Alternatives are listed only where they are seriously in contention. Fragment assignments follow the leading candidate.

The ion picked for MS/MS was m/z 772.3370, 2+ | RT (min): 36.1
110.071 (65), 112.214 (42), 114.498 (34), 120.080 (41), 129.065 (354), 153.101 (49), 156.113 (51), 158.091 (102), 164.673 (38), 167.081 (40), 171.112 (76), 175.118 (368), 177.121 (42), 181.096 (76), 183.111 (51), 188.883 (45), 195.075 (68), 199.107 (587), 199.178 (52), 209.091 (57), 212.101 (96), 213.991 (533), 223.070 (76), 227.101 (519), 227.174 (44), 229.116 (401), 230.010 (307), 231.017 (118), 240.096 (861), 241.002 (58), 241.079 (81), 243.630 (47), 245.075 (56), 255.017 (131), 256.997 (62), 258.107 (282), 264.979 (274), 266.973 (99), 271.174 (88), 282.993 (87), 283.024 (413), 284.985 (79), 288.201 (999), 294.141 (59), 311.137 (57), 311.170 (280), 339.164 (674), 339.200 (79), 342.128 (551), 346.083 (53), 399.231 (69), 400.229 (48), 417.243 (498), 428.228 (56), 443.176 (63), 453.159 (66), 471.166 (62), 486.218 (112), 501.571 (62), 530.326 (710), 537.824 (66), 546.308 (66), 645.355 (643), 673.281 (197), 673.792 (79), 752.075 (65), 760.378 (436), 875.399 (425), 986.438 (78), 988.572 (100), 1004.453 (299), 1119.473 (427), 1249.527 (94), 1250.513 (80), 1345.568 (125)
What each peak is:
175.12  y1 +R
288.20  y2 +L
417.24  y3 +E
530.33  y4 +I
645.36  y5 +D
760.38  y6 +D
875.40  y7 +D
1004.45  y8 +E
1119.47  y9 +D
1345.57  y11 +PE
673.28  y11 2+
199.11  b2 +PT
158.09  y1-NH3
271.17  y2-NH3
399.23  y3-H2O
986.44  y8-H2O
181.10  b2-H2O
171.11  a2
209.09  int PE-H2O
227.10  int PE
229.12  int DI
245.08  int ED
342.13  int PED
443.18  int TPED
471.17  int PEDE
Assignment: PTPEDEDDDIELR (99%)
Modified residues: none; Molecular formula: C63H98N16O29; Explained intensity: 54%; Bond coverage: 10 of 12; Precursor neutral mass: 1542.659 Da

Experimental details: Species of origin: Homo sapiens. Tandem mass spectra were obtained by HCD.